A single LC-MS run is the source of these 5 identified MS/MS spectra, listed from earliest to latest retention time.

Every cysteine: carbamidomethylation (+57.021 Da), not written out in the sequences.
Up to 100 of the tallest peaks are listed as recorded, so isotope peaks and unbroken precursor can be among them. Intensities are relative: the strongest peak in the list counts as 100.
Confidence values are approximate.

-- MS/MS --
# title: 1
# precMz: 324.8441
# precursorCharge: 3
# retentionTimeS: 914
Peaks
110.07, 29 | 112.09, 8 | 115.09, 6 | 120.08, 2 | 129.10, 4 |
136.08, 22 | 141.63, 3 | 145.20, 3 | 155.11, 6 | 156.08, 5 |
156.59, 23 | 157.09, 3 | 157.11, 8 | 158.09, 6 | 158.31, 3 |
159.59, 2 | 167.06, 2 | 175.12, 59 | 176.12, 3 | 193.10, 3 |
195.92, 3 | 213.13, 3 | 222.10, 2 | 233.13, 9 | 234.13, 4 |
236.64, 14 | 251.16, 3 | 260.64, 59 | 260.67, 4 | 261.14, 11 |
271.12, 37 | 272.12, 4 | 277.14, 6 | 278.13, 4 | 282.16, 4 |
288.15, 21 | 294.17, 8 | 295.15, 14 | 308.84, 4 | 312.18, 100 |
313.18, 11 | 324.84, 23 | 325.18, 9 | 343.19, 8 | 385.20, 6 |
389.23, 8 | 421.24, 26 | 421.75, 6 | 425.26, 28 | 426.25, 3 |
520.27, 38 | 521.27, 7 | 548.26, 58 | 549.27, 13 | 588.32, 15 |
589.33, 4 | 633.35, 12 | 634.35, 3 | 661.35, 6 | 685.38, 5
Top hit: MRPYIHR [0.99]
Peak identities:
- 175.12: y1
- 312.18: y2
- 156.59: y2 2+
- 425.26: y3
- 213.13: y3 2+
- 588.32: y4
- 685.38: y5
- 343.19: y5 2+
- 421.24: y6 2+
- 288.15: b2
- 385.20: b3
- 193.10: b3 2+
- 548.26: b4
- 661.35: b5
- 157.11: y1-H2O
- 158.09: y1-NH3
- 294.17: y2-H2O
- 295.15: y2-NH3
- 271.12: b2-NH3
- 520.27: a4
- 633.35: a5
- 324.84: precursor 3+
- 110.07: immonium H
- 112.09: immonium R-NH3
- 136.08: immonium Y
- 157.09: y2 2+ iso1
- 176.12: y1 iso1
- 313.18: y2 iso1
- 325.18: precursor 3+ iso1
- 421.75: y6 2+ iso1
- 521.27: a4 iso1
- 549.27: b4 iso1
- 589.33: y4 iso1

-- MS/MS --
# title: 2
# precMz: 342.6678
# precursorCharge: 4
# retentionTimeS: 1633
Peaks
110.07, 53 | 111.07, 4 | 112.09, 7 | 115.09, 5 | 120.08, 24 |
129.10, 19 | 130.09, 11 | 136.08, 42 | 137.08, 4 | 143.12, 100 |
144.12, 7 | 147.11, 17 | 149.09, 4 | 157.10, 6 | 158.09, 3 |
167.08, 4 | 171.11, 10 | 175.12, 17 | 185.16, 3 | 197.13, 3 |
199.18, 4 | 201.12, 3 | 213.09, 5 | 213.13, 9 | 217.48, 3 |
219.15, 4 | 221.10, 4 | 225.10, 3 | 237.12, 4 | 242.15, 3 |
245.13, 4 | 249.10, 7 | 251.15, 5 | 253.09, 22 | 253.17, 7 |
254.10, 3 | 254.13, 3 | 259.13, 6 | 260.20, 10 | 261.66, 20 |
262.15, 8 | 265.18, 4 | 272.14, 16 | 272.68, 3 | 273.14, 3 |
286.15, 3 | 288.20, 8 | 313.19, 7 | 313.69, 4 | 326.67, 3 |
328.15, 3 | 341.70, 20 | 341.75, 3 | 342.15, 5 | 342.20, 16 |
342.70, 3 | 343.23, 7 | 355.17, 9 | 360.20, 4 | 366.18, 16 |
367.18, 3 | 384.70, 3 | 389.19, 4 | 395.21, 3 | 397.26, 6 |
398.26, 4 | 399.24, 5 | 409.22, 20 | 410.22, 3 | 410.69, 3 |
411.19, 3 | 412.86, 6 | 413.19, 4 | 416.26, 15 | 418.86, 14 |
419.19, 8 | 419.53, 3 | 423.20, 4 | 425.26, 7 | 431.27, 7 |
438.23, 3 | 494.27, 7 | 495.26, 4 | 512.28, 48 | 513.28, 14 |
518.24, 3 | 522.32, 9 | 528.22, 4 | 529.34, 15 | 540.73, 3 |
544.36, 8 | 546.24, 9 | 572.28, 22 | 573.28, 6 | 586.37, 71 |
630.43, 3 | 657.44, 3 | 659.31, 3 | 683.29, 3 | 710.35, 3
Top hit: LREMEHYFSR [0.99]
Peak identities:
- 175.12: y1
- 262.15: y2
- 409.22: y3
- 572.28: y4
- 355.17: y5 2+
- 418.86: y9 3+
- 399.24: b3
- 659.31: b5
- 158.09: y1-NH3
- 245.13: y2-NH3
- 410.69: y6-H2O 2+
- 540.73: y8-H2O 2+
- 253.17: b2-NH3
- 546.24: internal REME
- 110.07: immonium H
- 112.09: immonium R-NH3
- 120.08: immonium F
- 136.08: immonium Y
- 111.07: immonium H iso1
- 137.08: immonium Y iso1
- 410.22: y3 iso1
- 411.19: y6-H2O 2+ iso1
- 419.19: y9 3+ iso1
- 419.53: y9 3+ iso2
- 573.28: y4 iso1

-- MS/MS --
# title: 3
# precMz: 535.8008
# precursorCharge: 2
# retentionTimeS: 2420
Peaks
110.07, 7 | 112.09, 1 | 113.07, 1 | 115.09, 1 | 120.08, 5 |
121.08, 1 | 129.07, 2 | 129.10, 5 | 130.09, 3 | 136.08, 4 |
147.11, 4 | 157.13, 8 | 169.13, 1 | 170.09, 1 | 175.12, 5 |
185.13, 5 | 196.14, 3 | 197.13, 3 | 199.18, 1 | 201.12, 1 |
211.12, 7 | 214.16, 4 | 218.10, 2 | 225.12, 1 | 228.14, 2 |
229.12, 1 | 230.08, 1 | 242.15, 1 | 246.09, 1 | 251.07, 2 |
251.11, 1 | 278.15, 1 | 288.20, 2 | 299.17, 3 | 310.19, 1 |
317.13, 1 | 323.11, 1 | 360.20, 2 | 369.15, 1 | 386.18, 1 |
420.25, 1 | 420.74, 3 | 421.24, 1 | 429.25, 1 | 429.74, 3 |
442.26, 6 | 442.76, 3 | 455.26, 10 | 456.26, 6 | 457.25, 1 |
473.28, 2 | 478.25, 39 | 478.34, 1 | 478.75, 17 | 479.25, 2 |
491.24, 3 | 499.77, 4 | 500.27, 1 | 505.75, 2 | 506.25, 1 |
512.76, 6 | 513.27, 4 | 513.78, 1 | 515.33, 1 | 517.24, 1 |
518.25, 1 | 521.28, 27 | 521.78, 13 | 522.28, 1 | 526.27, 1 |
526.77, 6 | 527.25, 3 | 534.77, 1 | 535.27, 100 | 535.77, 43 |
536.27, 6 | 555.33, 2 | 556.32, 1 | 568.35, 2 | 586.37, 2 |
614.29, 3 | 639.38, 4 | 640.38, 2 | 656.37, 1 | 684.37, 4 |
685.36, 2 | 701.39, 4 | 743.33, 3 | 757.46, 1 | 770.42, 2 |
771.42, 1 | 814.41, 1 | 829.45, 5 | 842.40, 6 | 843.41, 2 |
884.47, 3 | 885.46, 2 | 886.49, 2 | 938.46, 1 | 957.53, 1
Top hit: QIQDLLANR [0.90]
Peak identities:
- 175.12: y1
- 360.20: y3
- 473.28: y4
- 701.39: y6
- 829.45: y7
- 242.15: b2
- 684.37: y6-NH3
- 225.12: b2-NH3
- 214.16: a2
- 112.09: immonium R-NH3

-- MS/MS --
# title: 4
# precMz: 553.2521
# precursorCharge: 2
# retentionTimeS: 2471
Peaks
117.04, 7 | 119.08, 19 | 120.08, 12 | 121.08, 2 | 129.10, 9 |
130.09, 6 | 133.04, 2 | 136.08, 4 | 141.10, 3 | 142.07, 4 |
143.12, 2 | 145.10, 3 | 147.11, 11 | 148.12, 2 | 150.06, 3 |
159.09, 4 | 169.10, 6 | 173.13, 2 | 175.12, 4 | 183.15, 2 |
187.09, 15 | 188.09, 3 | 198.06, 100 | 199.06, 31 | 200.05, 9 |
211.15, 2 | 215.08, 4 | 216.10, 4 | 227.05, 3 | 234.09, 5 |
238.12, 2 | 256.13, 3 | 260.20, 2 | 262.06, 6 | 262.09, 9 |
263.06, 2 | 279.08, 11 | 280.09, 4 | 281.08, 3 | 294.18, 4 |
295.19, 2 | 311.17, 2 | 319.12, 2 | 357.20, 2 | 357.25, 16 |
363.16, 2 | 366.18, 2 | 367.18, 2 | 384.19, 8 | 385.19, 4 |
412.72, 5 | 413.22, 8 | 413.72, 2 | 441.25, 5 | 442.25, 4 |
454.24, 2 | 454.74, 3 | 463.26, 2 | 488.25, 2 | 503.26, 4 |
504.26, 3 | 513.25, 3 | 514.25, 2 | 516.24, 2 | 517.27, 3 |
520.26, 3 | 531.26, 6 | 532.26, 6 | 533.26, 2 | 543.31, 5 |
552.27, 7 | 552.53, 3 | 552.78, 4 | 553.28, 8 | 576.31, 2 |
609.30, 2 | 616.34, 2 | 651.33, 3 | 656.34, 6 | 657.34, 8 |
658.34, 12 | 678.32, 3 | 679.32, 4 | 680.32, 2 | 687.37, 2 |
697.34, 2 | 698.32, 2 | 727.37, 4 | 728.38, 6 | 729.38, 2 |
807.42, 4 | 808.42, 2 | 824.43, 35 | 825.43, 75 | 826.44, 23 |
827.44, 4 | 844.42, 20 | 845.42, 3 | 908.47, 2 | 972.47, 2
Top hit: TCWDADPLK [0.99]
Peak identities:
- 147.11: y1
- 260.20: y2
- 357.25: y3
- 543.31: y5
- 658.34: y6
- 844.42: y7
- 262.09: b2
- 129.10: y1-H2O
- 130.09: y1-NH3
- 413.72: y7-H2O 2+
- 234.09: a2
- 133.04: immonium C(cam)
- 159.09: immonium W
- 148.12: y1 iso1
- 845.42: y7 iso1
Probably mixed in: MM[Oxidation]PASQFFK (2+, m/z 551.76): b2 279.08, y2 294.18, y3 441.25, y5 656.34, y6 727.37, y7 824.43

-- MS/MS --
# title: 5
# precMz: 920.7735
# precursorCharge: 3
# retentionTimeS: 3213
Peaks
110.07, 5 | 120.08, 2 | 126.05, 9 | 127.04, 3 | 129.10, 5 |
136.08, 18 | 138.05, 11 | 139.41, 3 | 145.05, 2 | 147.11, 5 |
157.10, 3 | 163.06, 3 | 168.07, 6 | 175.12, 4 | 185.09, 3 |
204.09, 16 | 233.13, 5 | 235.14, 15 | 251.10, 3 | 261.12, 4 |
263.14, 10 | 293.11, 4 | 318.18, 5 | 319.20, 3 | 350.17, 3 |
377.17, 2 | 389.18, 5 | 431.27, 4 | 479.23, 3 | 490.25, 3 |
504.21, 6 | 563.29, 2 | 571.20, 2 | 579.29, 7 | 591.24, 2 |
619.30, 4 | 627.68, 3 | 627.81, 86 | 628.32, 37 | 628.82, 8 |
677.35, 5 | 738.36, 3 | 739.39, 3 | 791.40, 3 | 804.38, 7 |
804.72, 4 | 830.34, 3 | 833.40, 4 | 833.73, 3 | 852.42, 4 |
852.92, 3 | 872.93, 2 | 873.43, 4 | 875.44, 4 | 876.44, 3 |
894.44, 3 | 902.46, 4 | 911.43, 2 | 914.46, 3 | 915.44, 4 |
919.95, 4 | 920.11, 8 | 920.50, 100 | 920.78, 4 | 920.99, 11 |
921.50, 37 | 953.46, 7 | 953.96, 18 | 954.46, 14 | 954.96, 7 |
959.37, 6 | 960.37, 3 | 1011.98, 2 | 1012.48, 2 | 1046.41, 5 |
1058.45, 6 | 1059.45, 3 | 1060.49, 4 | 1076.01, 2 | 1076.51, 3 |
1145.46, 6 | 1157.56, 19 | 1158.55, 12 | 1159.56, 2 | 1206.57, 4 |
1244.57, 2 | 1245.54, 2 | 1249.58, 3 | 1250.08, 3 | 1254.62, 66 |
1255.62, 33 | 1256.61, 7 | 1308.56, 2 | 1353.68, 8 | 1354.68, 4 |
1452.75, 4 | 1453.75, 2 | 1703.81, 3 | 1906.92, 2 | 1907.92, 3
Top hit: VYSPYQDYYEVVPPNAHEATYVR [0.90]
Peak identities:
- 175.12: y1
- 738.36: y6
- 875.44: y7
- 1157.56: y10
- 579.29: y10 2+
- 1254.62: y11
- 627.81: y11 2+
- 1353.68: y12
- 677.35: y12 2+
- 1452.75: y13
- 791.40: y14 2+
- 872.93: y15 2+
- 1076.01: y18 2+
- 804.38: y20 3+
- 1249.58: y21 2+
- 263.14: b2
- 350.17: b3
- 1308.56: b10
- 1011.98: b17 2+
- 619.30: y11-NH3 2+
- 235.14: a2
- 157.10: internal SP-CO
- 185.09: internal SP
- 233.13: internal PY-CO
- 251.10: internal YS
- 261.12: internal PY
- 293.11: internal YE
- 389.18: internal PYQ
- 504.21: internal PYQD
- 571.20: internal DYYE
- 830.34: internal PYQDYY
- 110.07: immonium H
- 136.08: immonium Y
- 628.32: y11 2+ iso1
- 628.82: y11 2+ iso2
- 804.72: y20 3+ iso1
- 873.43: y15 2+ iso1
- 876.44: y7 iso1
- 1012.48: b17 2+ iso1
- 1076.51: y18 2+ iso1
- 1158.55: y10 iso1
- 1159.56: y10 iso2
- 1250.08: y21 2+ iso1
- 1255.62: y11 iso1
- 1256.61: y11 iso2
- 1354.68: y12 iso1
- 1453.75: y13 iso1

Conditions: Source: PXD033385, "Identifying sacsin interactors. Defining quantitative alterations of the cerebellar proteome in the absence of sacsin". The study covers Homo sapiens and Mus musculus. Conditions of this sample: strain: C57BL/6; material: cerebellum; genotype: Sacs knockout; extract: whole tissue lysate (8 M urea); method: Orbitrap Exploris 480. The digest was prepared with trypsin. Acquired with HCD fragmentation.